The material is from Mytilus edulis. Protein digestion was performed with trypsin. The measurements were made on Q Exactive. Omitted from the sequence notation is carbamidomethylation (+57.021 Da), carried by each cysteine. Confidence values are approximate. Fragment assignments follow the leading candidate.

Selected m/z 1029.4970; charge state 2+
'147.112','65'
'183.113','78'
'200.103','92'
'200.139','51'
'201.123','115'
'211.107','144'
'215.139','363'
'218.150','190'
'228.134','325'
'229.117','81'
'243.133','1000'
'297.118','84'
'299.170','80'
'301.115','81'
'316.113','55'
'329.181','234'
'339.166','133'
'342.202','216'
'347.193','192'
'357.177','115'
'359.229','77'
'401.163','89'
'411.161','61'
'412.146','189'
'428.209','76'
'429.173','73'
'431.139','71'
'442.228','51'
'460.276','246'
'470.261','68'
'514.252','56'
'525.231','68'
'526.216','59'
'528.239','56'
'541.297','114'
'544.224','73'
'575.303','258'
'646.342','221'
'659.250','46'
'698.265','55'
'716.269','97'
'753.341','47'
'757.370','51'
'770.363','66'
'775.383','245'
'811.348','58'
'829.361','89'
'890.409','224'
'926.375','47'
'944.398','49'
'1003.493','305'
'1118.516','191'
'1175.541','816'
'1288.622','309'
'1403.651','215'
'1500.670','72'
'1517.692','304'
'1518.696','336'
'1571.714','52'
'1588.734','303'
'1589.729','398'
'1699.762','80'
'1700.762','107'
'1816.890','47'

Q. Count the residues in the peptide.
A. A total of 19 residues.

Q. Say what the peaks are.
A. y1 +K (147.112) | y2 +A (218.150) | y3 +E (347.193) | y4 +I (460.276) | y5 +D (575.303) | y6 +A (646.342) | y7 +E (775.383) | y8 +D (890.409) | y9 +L (1003.493) | y10 +D (1118.516) | y11 +G (1175.541) | y12 +L (1288.622) | y13 +D (1403.651) | y14 +N (1517.692) | y15 +A (1588.734) | b2 +IE (243.133) | b3 +V (342.202) | b4 +Q (470.261) | b5 +A (541.297) | b7 +ND (770.363) | y2-18 (200.139) | y2-17 (201.123) | y3-18 (329.181) | y7-18 (757.370) | y14-17 (1500.670) | y15-17 (1571.714) | y16-17 (1699.762) | b7-17 (753.341) | a2 (215.139) | QA internal (200.103) | EV-18 internal (211.107) | VQ internal (228.134) | EV internal (229.117) | VQA internal (299.170) | AND internal (301.115) | DEA internal (316.113) | EVQ-18 internal (339.166) | EVQ internal (357.177) | QAND internal (429.173) | DEAD internal (431.139) | y14 isotope (1518.696) | y15 isotope (1589.729) | y16-17 isotope (1700.762)

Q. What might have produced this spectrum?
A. IEVQANDLGDLDEADIEAK
Probability: 0.99

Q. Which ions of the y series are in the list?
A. y1, y2, y3, y4, y5, y6, y7, y8, y9, y10, y11, y12, y13, y14 and y15.

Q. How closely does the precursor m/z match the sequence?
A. Theoretical m/z 1029.4973; mass error -0.3 ppm.

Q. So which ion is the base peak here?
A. m/z 243.133 is identified as b2, representing the first 2 residues (IE), charge 1+.

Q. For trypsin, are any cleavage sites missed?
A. No.